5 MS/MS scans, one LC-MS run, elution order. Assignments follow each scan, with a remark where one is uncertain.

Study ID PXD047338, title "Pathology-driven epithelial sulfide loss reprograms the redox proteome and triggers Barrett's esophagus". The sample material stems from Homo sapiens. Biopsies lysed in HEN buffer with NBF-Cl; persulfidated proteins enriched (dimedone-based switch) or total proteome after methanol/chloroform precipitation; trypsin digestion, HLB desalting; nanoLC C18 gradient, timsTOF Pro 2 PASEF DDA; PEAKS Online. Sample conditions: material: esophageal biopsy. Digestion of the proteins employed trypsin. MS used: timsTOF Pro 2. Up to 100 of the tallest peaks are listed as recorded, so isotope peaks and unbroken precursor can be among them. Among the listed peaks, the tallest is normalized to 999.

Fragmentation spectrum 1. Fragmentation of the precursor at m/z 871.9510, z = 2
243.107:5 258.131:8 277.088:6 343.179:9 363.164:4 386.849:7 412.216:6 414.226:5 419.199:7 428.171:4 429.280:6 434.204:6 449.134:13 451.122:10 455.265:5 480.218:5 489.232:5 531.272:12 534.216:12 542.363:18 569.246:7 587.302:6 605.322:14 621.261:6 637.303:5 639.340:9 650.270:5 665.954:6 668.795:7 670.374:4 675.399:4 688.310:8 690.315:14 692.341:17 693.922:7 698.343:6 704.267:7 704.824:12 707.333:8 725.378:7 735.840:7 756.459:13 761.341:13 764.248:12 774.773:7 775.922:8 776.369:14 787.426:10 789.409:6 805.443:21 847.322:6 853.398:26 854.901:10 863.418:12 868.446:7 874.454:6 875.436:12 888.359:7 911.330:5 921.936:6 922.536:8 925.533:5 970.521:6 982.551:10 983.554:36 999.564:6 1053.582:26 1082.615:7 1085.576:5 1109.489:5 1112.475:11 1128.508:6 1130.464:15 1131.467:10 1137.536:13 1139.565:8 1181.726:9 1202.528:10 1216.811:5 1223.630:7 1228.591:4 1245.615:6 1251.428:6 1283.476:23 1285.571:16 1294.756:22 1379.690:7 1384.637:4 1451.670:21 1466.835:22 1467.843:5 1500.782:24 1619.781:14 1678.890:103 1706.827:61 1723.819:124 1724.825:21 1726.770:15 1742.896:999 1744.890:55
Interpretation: M[+15.9949]EGDLKAPEVDIKGPK
Confidence in the match: fairly confident, 90%
Mods: oxidation on M1 | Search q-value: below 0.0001 | Protein: Neuroblast differentiation-associated protein AHNAK (AHNAK, Q09666) | Order taken from the database: M1-E2, G3-D4, L5-K6, P8-E9, V10-D11, K13-K16
Peak annotations: [(1742.896, "parent"), (1053.582, "y10"), (1294.756, "y12"), (1466.835, "y14"), (542.363, "y5"), (690.315, "b6"), (1137.536, "b11-CH4SO"), (761.341, "b7"), (449.134, "b4"), (756.459, "y7"), (863.418, "parent-NH3^2"), (982.551, "y9"), (429.280, "y4"), (277.088, "b2"), (1467.843, "y14 iso1")]

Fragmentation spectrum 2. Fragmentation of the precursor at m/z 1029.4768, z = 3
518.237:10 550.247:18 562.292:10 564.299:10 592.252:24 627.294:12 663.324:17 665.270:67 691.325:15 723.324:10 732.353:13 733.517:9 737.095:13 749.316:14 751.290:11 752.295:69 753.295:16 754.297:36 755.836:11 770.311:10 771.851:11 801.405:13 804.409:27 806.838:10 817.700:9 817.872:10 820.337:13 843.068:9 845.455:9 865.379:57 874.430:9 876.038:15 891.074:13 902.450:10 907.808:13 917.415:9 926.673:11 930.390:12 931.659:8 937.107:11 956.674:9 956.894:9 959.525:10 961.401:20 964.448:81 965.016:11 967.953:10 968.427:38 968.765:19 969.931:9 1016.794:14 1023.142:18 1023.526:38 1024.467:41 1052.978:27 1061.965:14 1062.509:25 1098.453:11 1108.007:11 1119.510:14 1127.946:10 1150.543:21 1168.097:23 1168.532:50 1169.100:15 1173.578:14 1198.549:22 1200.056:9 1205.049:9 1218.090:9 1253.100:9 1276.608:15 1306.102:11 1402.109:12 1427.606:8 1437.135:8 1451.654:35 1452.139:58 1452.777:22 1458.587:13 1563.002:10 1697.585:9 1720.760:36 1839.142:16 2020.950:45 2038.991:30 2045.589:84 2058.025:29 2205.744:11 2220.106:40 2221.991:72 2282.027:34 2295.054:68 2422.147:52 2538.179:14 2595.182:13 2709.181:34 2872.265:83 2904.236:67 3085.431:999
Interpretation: TLYDAELSQM[+15.9949]QSHISDTSVVLSM[+15.9949]DNNR
Confidence in the match: fairly confident, 90%
Mods: oxidation on M10 and oxidation on M23 | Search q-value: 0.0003 | Protein: Keratin, type II cytoskeletal 3 (KRT3, P12035) | Order taken from the database: T1-L2, D4-M10, Q11-S15, D16-T17, S18-V19, D24-R27
Peak annotations: [(2872.265, "y25"), (964.448, "y8"), (2221.991, "b20"), (752.295, "y6"), (665.270, "y5"), (865.379, "y7"), (2422.147, "b22"), (1168.532, "b10"), (1024.467, "y18-H2O^2"), (1720.760, "b15"), (2709.181, "y24"), (1052.978, "b19-H2O^2"), (1150.543, "y10"), (753.295, "y6 iso1"), (1061.965, "b19^2"), (518.237, "y4"), (1427.606, "y25-H2O^2")]

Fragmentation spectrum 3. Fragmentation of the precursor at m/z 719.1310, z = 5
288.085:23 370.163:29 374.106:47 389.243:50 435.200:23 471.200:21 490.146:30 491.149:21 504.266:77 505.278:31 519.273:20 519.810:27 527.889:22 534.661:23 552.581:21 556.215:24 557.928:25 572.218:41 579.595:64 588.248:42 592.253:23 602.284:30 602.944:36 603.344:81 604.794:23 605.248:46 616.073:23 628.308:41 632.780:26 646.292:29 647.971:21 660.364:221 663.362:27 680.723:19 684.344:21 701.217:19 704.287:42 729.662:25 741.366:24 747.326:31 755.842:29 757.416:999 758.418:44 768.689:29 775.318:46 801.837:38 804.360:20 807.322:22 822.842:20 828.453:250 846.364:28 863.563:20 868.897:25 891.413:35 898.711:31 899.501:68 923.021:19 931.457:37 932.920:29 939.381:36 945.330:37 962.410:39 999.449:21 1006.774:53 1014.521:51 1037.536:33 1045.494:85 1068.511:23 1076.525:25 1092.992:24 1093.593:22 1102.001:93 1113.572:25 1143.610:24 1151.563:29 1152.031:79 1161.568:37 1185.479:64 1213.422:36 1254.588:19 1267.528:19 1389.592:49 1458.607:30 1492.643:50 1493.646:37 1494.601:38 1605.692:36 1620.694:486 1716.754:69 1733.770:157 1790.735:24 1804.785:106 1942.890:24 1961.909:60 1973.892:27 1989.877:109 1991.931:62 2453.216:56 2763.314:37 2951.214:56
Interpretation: KNHEEEM[+15.9949]KEFSSQLAGQVNVEM[+15.9949]DAAPGVDLTR
Confidence in the match: fairly confident, 90%
Mods: oxidation on M7 and oxidation on M22 | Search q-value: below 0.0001 | Protein: Keratin, type I cytoskeletal 15 (KRT15, P19012) | Order taken from the database: K1-S12, G16-Q17, V18-N19, L30-R32
Peak annotations: [(757.416, "y7"), (1620.694, "b13"), (828.453, "y8"), (660.364, "y6"), (1733.770, "b14"), (1989.877, "b17"), (1804.785, "b15"), (1102.001, "b19^2"), (603.344, "y5"), (504.266, "y4"), (1716.754, "b14-NH3"), (899.501, "y9"), (1014.521, "y10"), (1492.643, "b12"), (389.243, "y3"), (758.418, "y7 iso1"), (801.837, "b13-H2O^2"), (1493.646, "b12 iso1"), (1161.568, "y11"), (602.284, "b15^3"), (1151.563, "b20^2"), (1092.992, "b19-H2O^2")]

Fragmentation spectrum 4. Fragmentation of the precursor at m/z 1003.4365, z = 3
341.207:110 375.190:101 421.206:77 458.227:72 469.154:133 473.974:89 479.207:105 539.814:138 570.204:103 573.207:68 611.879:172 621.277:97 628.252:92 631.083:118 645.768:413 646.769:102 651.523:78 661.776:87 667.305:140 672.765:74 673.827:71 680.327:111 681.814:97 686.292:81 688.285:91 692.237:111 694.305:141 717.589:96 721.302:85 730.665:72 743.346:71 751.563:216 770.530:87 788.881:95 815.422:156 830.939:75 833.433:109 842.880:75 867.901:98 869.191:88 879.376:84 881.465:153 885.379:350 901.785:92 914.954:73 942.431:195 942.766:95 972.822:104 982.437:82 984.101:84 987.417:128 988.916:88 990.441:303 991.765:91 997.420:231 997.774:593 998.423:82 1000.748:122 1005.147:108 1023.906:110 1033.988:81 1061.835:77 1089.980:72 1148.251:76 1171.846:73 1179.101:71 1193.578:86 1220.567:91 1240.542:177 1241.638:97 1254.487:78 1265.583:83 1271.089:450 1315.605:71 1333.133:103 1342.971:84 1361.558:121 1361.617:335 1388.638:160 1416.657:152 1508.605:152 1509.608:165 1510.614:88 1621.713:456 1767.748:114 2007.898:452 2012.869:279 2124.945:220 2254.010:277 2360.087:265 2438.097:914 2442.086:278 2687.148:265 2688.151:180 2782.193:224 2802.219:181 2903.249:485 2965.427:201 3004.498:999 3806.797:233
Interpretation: STQYM[+15.9949]KEYQDAFLFNELKGETM[+15.9949]DTS
Confidence in the match: fairly confident, 90%
Mods: oxidation on M5 and oxidation on M22 | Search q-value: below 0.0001 | Protein: RuvB-like 2 (RUVBL2, Q9Y230) | Order taken from the database: S1-K6, E7-D10, N15-L17, K18-E20
Peak annotations: [(997.774, "parent-NH3^3"), (2903.249, "b24"), (1621.713, "b13"), (645.768, "b10^2"), (2254.010, "y19"), (2687.148, "b22"), (997.420, "b16-H2O^2"), (2124.945, "b17"), (2802.219, "b23"), (2688.151, "b22 iso1"), (1240.542, "y11"), (1509.608, "b12 iso1"), (1508.605, "b12"), (694.305, "y12^2"), (469.154, "y4"), (1361.558, "b11"), (570.204, "y5"), (1510.614, "b12 iso2"), (421.206, "KEY internal"), (672.765, "b11-NH3^2")]

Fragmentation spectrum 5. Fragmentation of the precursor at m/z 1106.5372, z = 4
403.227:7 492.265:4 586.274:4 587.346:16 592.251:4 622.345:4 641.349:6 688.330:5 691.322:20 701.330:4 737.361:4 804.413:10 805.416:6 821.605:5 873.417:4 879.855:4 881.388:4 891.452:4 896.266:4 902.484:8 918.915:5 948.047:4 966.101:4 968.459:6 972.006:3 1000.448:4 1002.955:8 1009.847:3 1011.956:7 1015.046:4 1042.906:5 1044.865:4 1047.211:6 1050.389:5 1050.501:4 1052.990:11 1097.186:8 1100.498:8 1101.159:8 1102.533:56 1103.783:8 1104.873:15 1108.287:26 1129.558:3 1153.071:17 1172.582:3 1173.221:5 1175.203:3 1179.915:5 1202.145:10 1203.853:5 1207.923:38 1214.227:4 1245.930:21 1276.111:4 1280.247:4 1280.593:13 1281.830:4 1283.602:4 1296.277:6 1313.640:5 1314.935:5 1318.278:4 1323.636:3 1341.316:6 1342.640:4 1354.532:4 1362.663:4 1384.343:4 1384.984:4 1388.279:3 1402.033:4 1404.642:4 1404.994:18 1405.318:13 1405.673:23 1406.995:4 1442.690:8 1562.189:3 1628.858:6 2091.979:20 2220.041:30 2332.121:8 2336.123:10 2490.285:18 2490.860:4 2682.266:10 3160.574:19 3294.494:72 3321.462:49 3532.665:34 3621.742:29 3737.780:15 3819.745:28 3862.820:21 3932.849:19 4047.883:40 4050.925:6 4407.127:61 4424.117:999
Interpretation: VLYDAELSQM[+15.9949]QTHVSDTSVVLSM[+15.9949]DNNRNLDLDSIIAEVR
Confidence in the match: tentative, 60%
Other contenders: anything else (tentative, 40%)
Peak annotations: [(1102.533, "y19^2"), (4047.883, "y36"), (3532.665, "y31"), (2220.041, "b20"), (3819.745, "b34-NH3"), (691.322, "b6"), (3932.849, "y35"), (587.346, "y5"), (804.413, "b7"), (902.484, "y8"), (403.227, "y3"), (805.416, "b7 iso1"), (622.345, "y11^2")]